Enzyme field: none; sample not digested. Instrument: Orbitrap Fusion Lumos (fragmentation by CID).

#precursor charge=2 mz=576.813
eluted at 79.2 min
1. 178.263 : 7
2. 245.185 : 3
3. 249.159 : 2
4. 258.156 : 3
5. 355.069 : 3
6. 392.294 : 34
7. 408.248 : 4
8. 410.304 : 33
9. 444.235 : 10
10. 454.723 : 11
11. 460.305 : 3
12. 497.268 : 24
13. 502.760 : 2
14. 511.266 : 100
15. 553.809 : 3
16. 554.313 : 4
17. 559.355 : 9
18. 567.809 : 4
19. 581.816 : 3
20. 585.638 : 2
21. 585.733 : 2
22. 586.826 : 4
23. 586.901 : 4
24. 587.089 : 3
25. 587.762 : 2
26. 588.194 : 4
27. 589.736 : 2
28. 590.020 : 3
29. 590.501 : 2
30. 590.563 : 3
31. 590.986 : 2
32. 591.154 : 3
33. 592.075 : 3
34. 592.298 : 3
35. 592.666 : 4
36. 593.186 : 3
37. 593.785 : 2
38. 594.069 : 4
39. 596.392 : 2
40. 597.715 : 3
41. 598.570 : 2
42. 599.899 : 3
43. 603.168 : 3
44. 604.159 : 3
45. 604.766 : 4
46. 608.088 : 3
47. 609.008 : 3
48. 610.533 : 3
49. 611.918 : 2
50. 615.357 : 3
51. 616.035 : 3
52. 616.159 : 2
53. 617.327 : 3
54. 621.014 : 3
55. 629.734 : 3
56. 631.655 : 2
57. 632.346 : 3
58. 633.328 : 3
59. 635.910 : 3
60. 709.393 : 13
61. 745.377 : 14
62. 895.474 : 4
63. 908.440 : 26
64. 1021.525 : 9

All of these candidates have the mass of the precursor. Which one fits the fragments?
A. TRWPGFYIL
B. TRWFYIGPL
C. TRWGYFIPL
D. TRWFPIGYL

A, peptide TRWPGFYIL.

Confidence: 99%
Interpreted peaks: y2 = 245.185, y3 = 408.248, y6 = 709.393, y7 = 895.474, b2 = 258.156, b3 = 444.235, b6 = 745.377, b7 = 908.440, b7^2+ = 454.723, b8 = 1021.525, b8^2+ = 511.266, prec-H2O^2+ = 567.809